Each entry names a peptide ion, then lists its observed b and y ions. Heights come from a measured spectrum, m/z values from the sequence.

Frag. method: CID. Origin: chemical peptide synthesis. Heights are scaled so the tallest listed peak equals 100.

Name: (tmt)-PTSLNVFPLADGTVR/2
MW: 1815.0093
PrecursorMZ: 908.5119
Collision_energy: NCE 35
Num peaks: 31
375.235 2 y3
414.732 15 y8^2+
428.271 9 b2
432.257 100 y4
488.267 2 y9^2+
515.303 17 b3
537.801 3 y10^2+
547.283 6 y5
618.321 11 y6
628.387 23 b4
651.364 2 y12^2+
694.880 3 y13^2+
731.405 23 y7
742.430 42 b5
745.404 3 y14^2+
828.457 48 y8
841.498 70 b6
975.526 41 y9
988.567 71 b7
1074.594 15 y10
1085.619 8 b8
1188.637 30 y11
1198.703 9 b9
1269.740 8 b10
1301.721 14 y12
1384.767 85 b11
1388.753 11 y13
1441.789 11 b12
1489.801 8 y14
1542.837 5 b13
1641.905 12 b14

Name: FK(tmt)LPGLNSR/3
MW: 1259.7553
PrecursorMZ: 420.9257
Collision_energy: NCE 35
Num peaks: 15
175.119 2 y1
253.170 1 b2^2+
309.712 7 b3^2+
322.180 100 y6^2+
358.239 3 b4^2+
376.194 2 y3
378.722 7 y7^2+
386.750 2 b5^2+
443.292 2 b6^2+
489.278 2 y4
505.334 25 b2
543.829 1 b8^2+
546.299 5 y5
618.418 33 b3
643.352 23 y6

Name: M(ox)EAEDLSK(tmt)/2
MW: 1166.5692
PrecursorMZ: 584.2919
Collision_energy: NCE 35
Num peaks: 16
277.085 18 b2
348.122 27 b3
376.276 56 y1
410.734 2 y5^2+
446.253 4 y6^2+
463.308 100 y2
477.165 29 b4
510.774 4 y7^2+
576.392 46 y3
592.192 8 b5
691.419 44 y4
705.276 43 b6
792.308 21 b7
820.461 39 y5
891.498 25 y6
1020.541 5 y7

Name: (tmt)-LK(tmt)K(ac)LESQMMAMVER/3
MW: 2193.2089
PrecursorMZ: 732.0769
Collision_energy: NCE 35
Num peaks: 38
303.157 2 y5^2+
304.162 4 y2
343.254 13 b1
350.760 10 b2^2+
368.678 1 y6^2+
403.230 4 y3
434.198 4 y7^2+
435.812 25 b3^2+
492.355 39 b4^2+
498.227 2 y8^2+
534.270 13 y4
541.743 2 y9^2+
556.876 72 b5^2+
600.392 26 b6^2+
605.308 21 y5
606.265 8 y10^2+
662.807 8 y11^2+
664.421 100 b7^2+
700.512 48 b2
736.348 7 y6
747.859 14 y12^2+
795.462 54 b9^2+
830.980 92 b10^2+
867.389 29 y7
870.618 12 b3
896.500 39 b11^2+
926.488 34 y13^2+
946.035 10 b12^2+
983.702 27 b4
995.447 12 y8
1010.556 46 b13^2+
1082.479 30 y9
1112.744 7 b5
1199.776 4 b6
1211.522 14 y10
1324.606 7 y11
1458.875 2 b8
1494.711 2 y12

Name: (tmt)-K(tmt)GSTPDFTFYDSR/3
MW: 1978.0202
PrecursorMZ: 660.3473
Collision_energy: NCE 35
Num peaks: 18
262.151 21 y2
366.244 1 b3^2+
394.682 1 y6^2+
416.768 4 b4^2+
522.808 22 b6^2+
587.428 1 b1
596.342 5 b7^2+
624.780 3 y10^2+
644.450 2 b2
646.866 8 b8^2+
720.400 8 b9^2+
788.357 2 y6
801.932 3 b10^2+
832.529 3 b4
859.445 100 b11^2+
902.962 2 b12^2+
935.426 7 y7
1147.505 3 y9

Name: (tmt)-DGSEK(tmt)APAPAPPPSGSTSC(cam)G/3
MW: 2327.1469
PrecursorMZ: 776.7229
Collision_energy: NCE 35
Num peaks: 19
345.197 1 b1
488.279 4 b5^2+
523.798 10 b6^2+
607.843 26 b8^2+
618.293 2 b4
691.888 100 b10^2+
740.414 5 b11^2+
752.288 6 y8
788.940 1 b12^2+
849.341 1 y9
880.983 5 b14^2+
909.494 3 b15^2+
946.393 31 y10
953.010 3 b16^2+
992.486 1 y19^2+
1003.533 5 b17^2+
1047.049 9 b18^2+
1114.483 7 y12
1282.573 3 y14

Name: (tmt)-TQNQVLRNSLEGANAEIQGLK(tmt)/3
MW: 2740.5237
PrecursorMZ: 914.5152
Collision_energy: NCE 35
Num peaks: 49
331.218 5 b1
376.276 40 y1
459.276 4 b2
489.360 9 y2
535.319 8 b7^2+
546.381 57 y3
573.319 4 b3
586.845 3 y9^2+
592.341 6 b8^2+
615.356 3 y10^2+
635.857 14 b9^2+
674.440 65 y4
679.878 5 y11^2+
692.399 21 b10^2+
701.378 11 b4
756.920 100 b11^2+
785.431 18 b12^2+
787.524 60 y5
800.446 23 b5
820.950 43 b13^2+
877.971 43 b14^2+
916.567 2 y6
971.550 10 y16^2+
978.011 75 b16^2+
987.604 20 y7
1021.084 7 y17^2+
1034.553 98 b17^2+
1069.632 3 b7
1085.113 17 y18^2+
1098.582 64 b18^2+
1101.646 20 y8
1127.093 39 b19^2+
1142.135 8 y19^2+
1172.684 5 y9
1183.674 43 b8
1206.164 17 y20^2+
1229.705 44 y10
1270.707 5 b9
1358.748 6 y11
1383.791 6 b10
1471.832 2 y12
1512.833 6 b11
1558.864 2 y13
1569.855 1 b12
1640.892 4 b13
1672.907 4 y14
1754.935 3 b14
1825.972 2 b15
1955.014 1 b16

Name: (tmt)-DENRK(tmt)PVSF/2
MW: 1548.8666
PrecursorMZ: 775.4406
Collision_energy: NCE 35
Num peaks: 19
345.197 15 b1
352.187 1 y3
372.696 1 b4^2+
449.239 3 y4
474.240 15 b2
481.803 2 y6^2+
538.824 27 y7^2+
551.324 20 b5^2+
588.283 5 b3
599.851 8 b6^2+
603.346 100 y8^2+
649.385 35 b7^2+
692.901 30 b8^2+
744.384 37 b4
806.497 13 y5
962.598 4 y6
1076.641 14 y7
1101.642 4 b5
1205.684 9 y8

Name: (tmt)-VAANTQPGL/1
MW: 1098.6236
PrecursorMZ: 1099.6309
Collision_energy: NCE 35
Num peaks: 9
329.239 2 b1
400.276 5 b2
471.313 6 b3
585.356 12 b4
686.403 16 b5
771.400 1 y8
814.462 100 b6
911.515 2 b7
968.536 6 b8

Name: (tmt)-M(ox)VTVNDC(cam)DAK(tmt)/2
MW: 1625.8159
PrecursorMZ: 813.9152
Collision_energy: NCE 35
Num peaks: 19
376.276 12 y1
377.206 10 b1
447.313 100 y2
476.274 9 b2
562.340 4 y3
576.282 1 y8^2+
577.322 8 b3
676.390 10 b4
722.370 58 y4
790.433 7 b5
837.397 8 y5
905.460 32 b6
951.440 23 y6
1050.509 11 y7
1065.491 2 b7
1151.556 20 y8
1180.518 53 b8
1250.625 15 y9
1251.555 11 b9